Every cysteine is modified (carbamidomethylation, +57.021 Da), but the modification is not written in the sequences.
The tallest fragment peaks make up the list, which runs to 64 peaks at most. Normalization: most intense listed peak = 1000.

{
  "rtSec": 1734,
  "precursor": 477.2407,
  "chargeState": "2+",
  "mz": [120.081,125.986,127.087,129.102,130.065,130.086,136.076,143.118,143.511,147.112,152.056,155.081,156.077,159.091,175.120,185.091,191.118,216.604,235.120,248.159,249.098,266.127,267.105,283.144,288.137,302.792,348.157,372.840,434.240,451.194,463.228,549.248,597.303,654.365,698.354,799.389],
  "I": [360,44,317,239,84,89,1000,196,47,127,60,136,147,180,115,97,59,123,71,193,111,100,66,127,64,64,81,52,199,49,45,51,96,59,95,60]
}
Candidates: {"GPTTYWTK": "99%"}
PTMs: none
Formula: C45H64N10O13
Error: +1.5 ppm
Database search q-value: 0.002
Organism: Planoprotostelium fungivorum
Observed mass: 952.467 Da
Residues the ladder does not order: G1-P2
Matched peaks: 147.112 [y(1)], 248.159 [y(2)], 434.240 [y(3)], 597.303 [y(4)], 698.354 [y(5)], 799.389 [y(6)], 155.081 [b(2)], 129.102 [y(1)-H2O], 130.086 [y(1)-NH3], 127.087 [a(2)], 451.194 [int(TYW)], 136.076 [imm Y], 159.091 [imm W]

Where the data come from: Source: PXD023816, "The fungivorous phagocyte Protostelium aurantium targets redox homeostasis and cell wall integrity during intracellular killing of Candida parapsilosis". The study's record names Lodderomyces parapsilosis and Planoprotostelium fungivorum. Sample details: material: amoeba trophozoite cytoplasmic granules; medium: 2 mM phosphate buffer with Candida parapsilosis as food; extract: 2% acetic acid extract of membrane pellet, 10 kDa concentrated. The peptides result from digestion with trypsin. The data come from Q Exactive HF.